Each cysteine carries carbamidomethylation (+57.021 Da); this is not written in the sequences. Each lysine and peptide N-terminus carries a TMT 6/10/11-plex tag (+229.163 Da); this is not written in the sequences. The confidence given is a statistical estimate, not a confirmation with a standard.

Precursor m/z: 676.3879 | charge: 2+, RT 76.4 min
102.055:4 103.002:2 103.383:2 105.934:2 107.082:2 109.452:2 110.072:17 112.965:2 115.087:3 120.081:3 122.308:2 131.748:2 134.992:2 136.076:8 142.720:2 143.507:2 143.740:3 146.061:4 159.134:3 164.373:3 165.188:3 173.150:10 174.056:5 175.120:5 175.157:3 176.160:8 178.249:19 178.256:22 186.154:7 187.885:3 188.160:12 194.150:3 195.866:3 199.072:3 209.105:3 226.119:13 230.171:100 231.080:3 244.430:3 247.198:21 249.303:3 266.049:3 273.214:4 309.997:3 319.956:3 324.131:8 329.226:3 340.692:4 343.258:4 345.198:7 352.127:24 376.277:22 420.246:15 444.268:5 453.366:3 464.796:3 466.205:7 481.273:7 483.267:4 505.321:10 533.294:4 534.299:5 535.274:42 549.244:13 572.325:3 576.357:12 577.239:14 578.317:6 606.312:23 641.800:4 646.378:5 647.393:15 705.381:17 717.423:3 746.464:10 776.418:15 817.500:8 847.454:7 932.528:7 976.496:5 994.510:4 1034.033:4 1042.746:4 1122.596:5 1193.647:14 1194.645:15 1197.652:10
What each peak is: y1 +K (376.277); y2 +E (505.321); y3 +A (576.357); y4 +A (647.393); y5 +V (746.464); y6 +A (817.500); y7 +D (932.528); b1 +W(kyn) (420.246); b2 +D (535.274); b3 +A (606.312); b4 +V (705.381); b5 +A (776.418); b6 +A (847.454); b7 +E (976.496); a3 (578.317); immonium E (102.055); whole tag (230.171)
Peptide: W(kyn)DAVAAEK
Probability correct: 90%
Modified residues: oxidation to kynurenine on W1; Mass error: +4.7 ppm; Matched intensity: 43%; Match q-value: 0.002; Organism: Desulfitobacterium hafniense; Precursor neutral mass: 1350.761 Da

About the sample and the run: Sample species: Desulfitobacterium hafniense DCB-2. The sample: strain: DCB-2; material: cells; extract: OFF-Gel peptide fraction; fraction: 02. Peptides were generated by digestion with trypsin. Fragment spectra were generated by HCD and measured on Orbitrap Fusion Lumos.